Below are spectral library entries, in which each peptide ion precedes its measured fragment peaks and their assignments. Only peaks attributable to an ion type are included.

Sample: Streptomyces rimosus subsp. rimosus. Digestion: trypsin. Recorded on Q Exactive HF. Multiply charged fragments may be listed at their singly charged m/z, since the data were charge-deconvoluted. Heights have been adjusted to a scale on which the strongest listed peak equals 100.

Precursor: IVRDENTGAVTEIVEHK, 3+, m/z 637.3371
[
(284.172, 31) [y2+]
(413.214, 17) [y3+]
(512.285, 25) [y4+]
(625.371, 24) [y5+]
(727.376, 21) [b6+]
(754.416, 26) [y6+]
(855.458, 79) [y7+]
(867.430, 28) [b8-H2O+]
(885.443, 35) [b8+]
(928.487, 30) [a9+]
(939.463, 15) [b9-NH3+]
(954.527, 22) [y8+]
(956.482, 100) [b9+]
]
Reliability: 0.99

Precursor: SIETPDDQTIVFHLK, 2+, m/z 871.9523
[
(173.129, 61) [a2+]
(201.124, 39) [b2+]
(330.167, 19) [b3+]
(397.257, 12) [y3+]
(544.326, 19) [y4+]
(643.390, 15) [y5+]
(857.535, 9) [y7+]
(1100.614, 12) [y9+]
(1215.639, 8) [y10+]
(1312.692, 100) [y11+]
(1413.741, 22) [y12+]
(1542.785, 8) [y13+]
]
Reliability: 0.99